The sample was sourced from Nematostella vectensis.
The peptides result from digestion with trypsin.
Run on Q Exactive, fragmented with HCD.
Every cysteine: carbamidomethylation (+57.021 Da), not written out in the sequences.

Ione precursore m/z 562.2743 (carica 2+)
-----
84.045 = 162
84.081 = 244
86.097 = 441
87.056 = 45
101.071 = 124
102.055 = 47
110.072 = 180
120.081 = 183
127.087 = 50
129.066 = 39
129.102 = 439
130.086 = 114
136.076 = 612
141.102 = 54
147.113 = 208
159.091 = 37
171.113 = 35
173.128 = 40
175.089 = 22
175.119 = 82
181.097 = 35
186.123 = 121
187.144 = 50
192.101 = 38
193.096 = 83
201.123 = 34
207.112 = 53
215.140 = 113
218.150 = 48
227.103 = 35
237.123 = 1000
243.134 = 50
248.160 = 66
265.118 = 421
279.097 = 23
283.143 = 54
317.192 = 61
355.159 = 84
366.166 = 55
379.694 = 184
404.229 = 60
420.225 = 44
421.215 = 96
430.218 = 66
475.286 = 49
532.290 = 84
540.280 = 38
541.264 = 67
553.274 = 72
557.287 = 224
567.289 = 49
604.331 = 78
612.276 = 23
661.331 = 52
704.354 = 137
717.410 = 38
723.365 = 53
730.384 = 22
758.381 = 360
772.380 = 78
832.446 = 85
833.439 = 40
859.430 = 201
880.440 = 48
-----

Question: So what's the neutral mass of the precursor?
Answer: 1122.534 Da [(m/z − 1.00728) × 2].

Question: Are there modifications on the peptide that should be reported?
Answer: No, none.

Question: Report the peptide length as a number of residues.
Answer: The peptide is 9 residues long.

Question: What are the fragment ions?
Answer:
147.113	y1+
218.150	y2+
404.229	y3+
532.290	y4+
661.331	y5+
758.381	y6+
379.694	y6++
859.430	y7+
430.218	y7++
265.118	b2+
366.166	b3+
129.102	y1-H2O+
130.086	y1-NH3+
201.123	y2-NH3+
421.215	y7-H2O++
237.123	a2+
553.274	prec-H2O++
227.103	internal PE
355.159	internal PEQ
612.276	internal PEQWA
84.045	imm E-H2O
84.081	imm K-NH3
101.071	imm Q
102.055	imm E
136.076	imm Y
159.091	imm W

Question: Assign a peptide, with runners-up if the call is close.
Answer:
  TYTPEQWAK [99%]

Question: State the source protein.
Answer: BolA-like protein 2 (NEMVEDRAFT_v1g237640, A7T105), residues 73 to 81.

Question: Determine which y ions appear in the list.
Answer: y1, y2, y3, y4, y5, y6 and y7.